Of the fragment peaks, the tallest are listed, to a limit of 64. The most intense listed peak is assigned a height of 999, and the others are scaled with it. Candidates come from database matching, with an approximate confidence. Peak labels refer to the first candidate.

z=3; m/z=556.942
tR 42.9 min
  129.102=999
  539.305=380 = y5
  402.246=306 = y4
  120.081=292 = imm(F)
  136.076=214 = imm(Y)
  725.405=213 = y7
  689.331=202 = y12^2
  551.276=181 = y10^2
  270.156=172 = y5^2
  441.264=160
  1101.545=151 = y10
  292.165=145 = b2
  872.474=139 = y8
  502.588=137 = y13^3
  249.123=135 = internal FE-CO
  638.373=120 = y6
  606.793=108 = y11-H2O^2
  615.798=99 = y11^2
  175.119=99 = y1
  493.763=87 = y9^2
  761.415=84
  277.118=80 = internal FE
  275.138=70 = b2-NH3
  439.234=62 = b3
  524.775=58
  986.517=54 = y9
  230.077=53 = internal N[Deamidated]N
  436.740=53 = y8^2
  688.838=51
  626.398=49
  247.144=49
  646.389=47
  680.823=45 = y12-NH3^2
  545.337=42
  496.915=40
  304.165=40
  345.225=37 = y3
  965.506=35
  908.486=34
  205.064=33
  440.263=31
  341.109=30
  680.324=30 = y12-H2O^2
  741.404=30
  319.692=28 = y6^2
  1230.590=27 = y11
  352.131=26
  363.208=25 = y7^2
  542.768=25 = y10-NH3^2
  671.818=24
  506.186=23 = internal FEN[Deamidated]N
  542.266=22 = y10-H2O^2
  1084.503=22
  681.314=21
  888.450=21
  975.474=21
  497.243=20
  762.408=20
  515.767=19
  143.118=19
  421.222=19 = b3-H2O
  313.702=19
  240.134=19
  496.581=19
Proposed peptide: YKFEN[Deamidated]NFSVHGGIR (confidence 98%)
Share of listed intensity explained: 65%; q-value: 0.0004; Source protein: Membrane protein involved in aromatic hydrocarbon degradation (Pden_0590, A1AZK8); Protein positions: 125-138; Species: Paracoccus denitrificans; Observed mass: 1667.804 Da; Order not fixed by the main ion series: G12-I13

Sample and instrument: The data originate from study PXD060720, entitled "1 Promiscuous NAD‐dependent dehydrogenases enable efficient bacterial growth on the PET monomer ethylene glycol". The material is from Paracoccus denitrificans SD1. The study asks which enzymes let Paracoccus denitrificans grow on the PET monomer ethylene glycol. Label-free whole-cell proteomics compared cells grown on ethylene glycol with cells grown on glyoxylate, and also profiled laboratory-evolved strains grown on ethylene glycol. Recorded for this sample: material: cells. Digestion was done with trypsin. The spectra come from Orbitrap Exploris 480, and fragmentation was by HCD.